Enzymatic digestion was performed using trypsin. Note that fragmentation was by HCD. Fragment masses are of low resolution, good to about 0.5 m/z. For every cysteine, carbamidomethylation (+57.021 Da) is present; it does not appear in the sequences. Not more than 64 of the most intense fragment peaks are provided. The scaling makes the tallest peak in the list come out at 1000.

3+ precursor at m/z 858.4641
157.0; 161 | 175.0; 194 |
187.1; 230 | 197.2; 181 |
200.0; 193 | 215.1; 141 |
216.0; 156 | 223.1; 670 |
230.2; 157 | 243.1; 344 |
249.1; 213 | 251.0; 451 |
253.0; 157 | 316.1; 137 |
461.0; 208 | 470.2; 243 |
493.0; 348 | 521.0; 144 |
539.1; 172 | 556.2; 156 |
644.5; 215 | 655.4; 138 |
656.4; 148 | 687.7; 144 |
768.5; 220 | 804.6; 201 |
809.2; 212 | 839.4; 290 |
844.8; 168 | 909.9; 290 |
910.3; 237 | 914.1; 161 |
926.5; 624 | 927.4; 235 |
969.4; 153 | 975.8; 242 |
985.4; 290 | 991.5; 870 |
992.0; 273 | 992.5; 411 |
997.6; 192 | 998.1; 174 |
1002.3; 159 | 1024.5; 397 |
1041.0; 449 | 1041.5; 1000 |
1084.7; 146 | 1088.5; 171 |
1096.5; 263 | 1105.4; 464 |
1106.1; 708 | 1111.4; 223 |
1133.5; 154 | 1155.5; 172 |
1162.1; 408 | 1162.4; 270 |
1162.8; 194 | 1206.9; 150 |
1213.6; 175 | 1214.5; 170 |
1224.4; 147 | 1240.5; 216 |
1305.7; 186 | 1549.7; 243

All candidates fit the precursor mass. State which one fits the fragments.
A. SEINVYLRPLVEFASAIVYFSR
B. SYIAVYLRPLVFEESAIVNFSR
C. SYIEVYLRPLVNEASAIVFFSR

C (SYIEVYLRPLVNEASAIVFFSR).

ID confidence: 99%
Assigned peaks: 157.0: y_1-H2O, 175.0: y_1, 223.1: a_2, 251.0: b_2, 493.0: b_4, 539.1: y_4-NH3, 556.2: y_4, 768.5: y_6, 839.4: y_7, 909.9: y_16++, 926.5: y_8, 927.4: y_8 isotope, 991.5: y_17++, 997.6: y_9, 1024.5: b_8, 1041.5: y_18++, 1096.5: y_19-H2O++, 1106.1: y_19++, 1162.1: y_20++, 1240.5: y_11, 1549.7: y_14